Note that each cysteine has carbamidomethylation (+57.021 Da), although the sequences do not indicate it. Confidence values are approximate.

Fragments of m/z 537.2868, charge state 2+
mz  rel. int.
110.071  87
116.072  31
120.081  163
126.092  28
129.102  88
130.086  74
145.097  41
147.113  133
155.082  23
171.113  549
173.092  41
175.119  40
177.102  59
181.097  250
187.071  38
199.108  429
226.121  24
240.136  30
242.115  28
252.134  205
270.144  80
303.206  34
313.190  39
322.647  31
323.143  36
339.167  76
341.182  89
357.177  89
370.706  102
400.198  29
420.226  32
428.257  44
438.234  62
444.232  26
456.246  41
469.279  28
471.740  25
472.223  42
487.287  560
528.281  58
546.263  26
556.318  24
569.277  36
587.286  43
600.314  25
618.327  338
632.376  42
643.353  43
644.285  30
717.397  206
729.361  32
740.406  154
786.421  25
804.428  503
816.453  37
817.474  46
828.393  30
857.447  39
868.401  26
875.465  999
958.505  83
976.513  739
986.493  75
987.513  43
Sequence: PTASVMPSGVK
Assignment confidence: 99%
Chemical formula: C46H80N12O15S
Calculated mass: 1072.5587 Da
Precursor error: +0.3 ppm
Backbone bonds with an ion: 9 of 10
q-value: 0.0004
Identified fragments:
- y1, 147.113
- y3, 303.206
- y5, 487.287
- y6, 618.327
- y7, 717.397
- y8, 804.428
- y9, 875.465
- y9^2, 438.234
- y10, 976.513
- b2, 199.108
- b3, 270.144
- b4, 357.177
- b5, 456.246
- b6, 587.286
- b9, 828.393
- y1-18, 129.102
- y1-17, 130.086
- y5-18, 469.279
- y6-18, 600.314
- y8-18, 786.421
- y9-18, 857.447
- y10-18, 958.505
- b2-18, 181.097
- b3-18, 252.134
- b4-18, 339.167
- b6-18, 569.277
- a2, 171.113
- parent-18^2, 528.281
- int(TA-28), 145.097
- int(TA-18), 155.082
- int(TA), 173.092
- int(PSG), 242.115
- int(PSGV), 341.182

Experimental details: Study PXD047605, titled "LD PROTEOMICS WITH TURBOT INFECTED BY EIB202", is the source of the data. Taxon: Scophthalmus maximus. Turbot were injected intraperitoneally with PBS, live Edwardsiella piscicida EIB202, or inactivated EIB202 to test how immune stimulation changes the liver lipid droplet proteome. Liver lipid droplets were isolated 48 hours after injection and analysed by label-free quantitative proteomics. Experimental condition: material: liver lipid droplets; time: 48 hours post-injection; treatment: PBS injection (control). The digestion used trypsin. Spectra from Q Exactive HF, fragmentation method HCD.